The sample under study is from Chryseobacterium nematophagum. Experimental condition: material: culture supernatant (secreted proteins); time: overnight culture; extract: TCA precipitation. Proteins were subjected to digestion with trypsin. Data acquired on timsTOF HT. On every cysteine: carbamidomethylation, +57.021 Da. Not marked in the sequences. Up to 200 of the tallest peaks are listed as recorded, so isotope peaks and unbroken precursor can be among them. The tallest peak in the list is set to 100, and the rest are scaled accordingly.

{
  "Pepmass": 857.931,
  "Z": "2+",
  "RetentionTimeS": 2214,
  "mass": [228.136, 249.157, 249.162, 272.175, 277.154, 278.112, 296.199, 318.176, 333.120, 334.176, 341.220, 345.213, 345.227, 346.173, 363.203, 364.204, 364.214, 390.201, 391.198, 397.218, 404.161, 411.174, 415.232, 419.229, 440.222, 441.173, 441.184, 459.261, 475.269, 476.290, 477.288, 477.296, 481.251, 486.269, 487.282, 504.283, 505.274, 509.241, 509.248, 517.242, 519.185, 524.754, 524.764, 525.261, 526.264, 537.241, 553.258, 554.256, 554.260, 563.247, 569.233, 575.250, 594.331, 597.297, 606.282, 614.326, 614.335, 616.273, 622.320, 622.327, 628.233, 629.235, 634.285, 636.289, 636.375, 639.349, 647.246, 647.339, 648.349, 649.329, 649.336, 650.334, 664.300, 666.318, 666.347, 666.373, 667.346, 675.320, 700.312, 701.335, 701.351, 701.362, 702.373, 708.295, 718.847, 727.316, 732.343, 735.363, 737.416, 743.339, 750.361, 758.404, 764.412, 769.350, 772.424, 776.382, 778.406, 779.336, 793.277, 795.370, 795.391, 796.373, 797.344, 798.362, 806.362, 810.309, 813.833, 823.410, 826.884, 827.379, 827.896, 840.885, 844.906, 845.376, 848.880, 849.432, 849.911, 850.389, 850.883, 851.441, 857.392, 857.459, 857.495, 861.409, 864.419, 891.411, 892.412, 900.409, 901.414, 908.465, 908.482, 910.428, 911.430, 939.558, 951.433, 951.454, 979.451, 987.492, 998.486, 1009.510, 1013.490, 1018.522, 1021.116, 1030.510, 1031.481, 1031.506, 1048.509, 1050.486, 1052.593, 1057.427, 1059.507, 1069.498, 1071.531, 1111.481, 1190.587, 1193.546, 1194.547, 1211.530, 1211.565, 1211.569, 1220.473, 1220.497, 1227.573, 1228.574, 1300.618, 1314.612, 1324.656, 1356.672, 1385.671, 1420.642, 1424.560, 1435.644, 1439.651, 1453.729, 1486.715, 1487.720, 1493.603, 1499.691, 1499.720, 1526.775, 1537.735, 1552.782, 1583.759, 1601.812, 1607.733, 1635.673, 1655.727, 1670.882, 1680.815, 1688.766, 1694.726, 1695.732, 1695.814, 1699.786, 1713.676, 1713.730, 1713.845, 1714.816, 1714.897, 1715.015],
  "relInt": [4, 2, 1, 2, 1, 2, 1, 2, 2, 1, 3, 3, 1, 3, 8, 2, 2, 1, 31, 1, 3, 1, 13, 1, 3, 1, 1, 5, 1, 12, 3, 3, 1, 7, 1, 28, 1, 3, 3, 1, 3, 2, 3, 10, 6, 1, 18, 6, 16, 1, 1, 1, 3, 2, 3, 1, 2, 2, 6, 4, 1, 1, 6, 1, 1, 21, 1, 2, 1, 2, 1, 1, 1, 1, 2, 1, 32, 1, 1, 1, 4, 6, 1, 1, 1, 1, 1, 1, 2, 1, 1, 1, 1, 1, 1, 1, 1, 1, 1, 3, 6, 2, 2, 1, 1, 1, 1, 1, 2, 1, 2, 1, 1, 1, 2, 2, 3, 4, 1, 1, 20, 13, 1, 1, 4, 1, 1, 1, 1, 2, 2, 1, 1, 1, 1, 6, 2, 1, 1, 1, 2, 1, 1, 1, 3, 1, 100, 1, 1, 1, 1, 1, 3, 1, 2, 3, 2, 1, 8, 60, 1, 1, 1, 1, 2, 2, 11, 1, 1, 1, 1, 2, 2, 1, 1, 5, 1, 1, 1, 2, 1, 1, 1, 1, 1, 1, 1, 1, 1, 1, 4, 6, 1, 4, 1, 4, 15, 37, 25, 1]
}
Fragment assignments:
318.176,y3 +NGK
415.232,y4 +P
486.269,y5 +A
614.335,y6 +Q
701.362,y7 +S
864.419,y8 +Y
951.454,y9 +S
1048.509,y10 +P
524.754,y10²⁺
1211.569,y11 +Y
606.282,y11²⁺
1324.656,y12 +I
1487.720,y13 +Y
228.136,b3 +GGI
391.198,b4 +Y
504.283,b5 +I
667.346,b6 +Y
851.441,b8 +PS
1300.618,b12
397.218,y4-H2O
597.297,y6-NH3
1030.510,y10-H2O
1031.481,y10-NH3
1193.546,y11-H2O
735.363,y13-H2O²⁺
1583.759,y14-NH3
649.329,b6-H2O
363.203,a4
476.290,a5
639.349,a6
249.162,internal IY-CO
277.154,internal IY
334.176,internal GIY
440.222,internal YIY
563.247,internal PSYSQ
634.285,internal PSYSQA
364.204,a4 isotope
477.296,a5 isotope
650.334,b6-H2O isotope
1031.506,y10-H2O isotope
1194.547,y11-H2O isotope
Candidate: GGIYIYPSYSQAPNGK
Estimated probability: 99%
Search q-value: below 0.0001 | Protein match: Fructose-1,6-bisphosphatase class 1 (fbp, A0A3M7TEX9) | Location: 260-275